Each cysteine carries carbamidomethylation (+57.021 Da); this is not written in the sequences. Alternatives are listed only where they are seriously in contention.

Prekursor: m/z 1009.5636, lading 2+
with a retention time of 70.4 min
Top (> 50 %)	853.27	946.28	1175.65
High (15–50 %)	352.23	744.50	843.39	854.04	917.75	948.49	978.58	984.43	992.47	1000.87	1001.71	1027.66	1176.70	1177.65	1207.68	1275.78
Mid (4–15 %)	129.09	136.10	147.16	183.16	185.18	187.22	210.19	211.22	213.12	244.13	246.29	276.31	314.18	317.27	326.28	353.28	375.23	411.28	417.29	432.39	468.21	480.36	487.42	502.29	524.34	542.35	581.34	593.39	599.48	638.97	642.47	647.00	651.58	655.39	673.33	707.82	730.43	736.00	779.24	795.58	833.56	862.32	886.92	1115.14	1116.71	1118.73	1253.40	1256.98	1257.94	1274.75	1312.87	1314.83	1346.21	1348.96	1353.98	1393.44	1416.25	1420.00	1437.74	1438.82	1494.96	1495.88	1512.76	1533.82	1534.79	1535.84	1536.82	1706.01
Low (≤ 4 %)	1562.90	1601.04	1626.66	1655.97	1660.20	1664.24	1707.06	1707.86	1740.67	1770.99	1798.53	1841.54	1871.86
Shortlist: {"LAEPIGYVPKEDILYAVK": "99%"}
Modified residues: none; Cleavages seen: 14 of 17; Measured neutral mass: 2017.113 Da
Interpreted peaks:
147.16 y1
246.29 y2
317.27 y3
480.36 y4
593.39 y5
1175.65 y10
1274.75 y11
1437.74 y12
1494.96 y13
853.27 y15++
917.75 y16++
185.18 b2
314.18 b3
411.28 b4
524.34 b5
581.34 b6
744.50 b7
843.39 b8
599.48 b11++
1312.87 b12
129.09 y1-H2O
1000.87 prec-H2O++
136.10 imm(Y)
1176.70 y10 M+1
1438.82 y12 M+1
1495.88 y13 M+1

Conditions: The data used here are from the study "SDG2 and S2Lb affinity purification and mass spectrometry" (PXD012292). The sample analysed here came from Arabidopsis thaliana. Proteins were cut into peptides with trypsin. The instrument used was Orbitrap Fusion. Fragment masses are of low resolution, good to about 0.5 m/z.